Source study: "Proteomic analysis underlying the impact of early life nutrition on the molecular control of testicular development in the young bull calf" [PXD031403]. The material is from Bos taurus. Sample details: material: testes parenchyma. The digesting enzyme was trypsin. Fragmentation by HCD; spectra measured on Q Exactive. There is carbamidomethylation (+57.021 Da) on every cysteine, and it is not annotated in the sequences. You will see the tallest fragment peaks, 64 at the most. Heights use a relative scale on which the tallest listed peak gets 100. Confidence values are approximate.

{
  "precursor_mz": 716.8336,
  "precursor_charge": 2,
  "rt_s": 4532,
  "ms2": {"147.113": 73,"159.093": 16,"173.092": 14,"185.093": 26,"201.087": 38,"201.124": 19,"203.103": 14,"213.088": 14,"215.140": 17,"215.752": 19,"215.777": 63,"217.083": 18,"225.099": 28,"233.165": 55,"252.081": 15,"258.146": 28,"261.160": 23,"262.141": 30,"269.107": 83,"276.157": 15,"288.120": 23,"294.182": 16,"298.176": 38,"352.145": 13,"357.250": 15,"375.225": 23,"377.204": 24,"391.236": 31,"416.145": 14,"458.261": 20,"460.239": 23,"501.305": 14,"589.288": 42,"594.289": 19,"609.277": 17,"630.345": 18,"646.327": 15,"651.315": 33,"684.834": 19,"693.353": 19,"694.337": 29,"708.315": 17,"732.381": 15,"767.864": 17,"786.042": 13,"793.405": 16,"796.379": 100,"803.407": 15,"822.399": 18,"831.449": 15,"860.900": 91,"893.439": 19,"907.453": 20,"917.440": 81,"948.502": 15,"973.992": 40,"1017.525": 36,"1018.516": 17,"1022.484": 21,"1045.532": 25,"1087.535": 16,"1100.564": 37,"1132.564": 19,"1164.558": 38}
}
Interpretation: MHM(ox)WVEDILDK
Conf.: 99%
Molecular formula: C63H97N15O19S2 | Theoretical neutral mass: 1431.6527 Da | Precursor error: -0.0 ppm | Matched intensity: 26% | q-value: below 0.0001 | Protein match: Prenylcysteine oxidase 1 (PCYOX1, F1N2K1) | Protein positions: 155-165 | Protein's organism: Bos taurus | Residues the ladder does not order: E6-I8
Ion assignments: 269.107 b2, 147.113 y1, 1164.558 y9, 1100.564 y9-CH4SO, 1017.525 y8, 651.315 y10²⁺, 262.141 y2, 375.225 y3, 684.834 p-CH4SO²⁺, 708.315 p-NH3²⁺, 159.093 imm. W, 831.449 y7, 732.381 y6, 416.145 b3, 352.145 b3-CH4SO
Probable second peptide in the scan: DELHVVEAEAM(ox)NYEGSPIK [z=3] - 357.250 y3, 501.305 y5, 594.289 b5, 630.345 y6, 822.399 b7, 893.439 b8, 907.453 y8, 1022.484 b9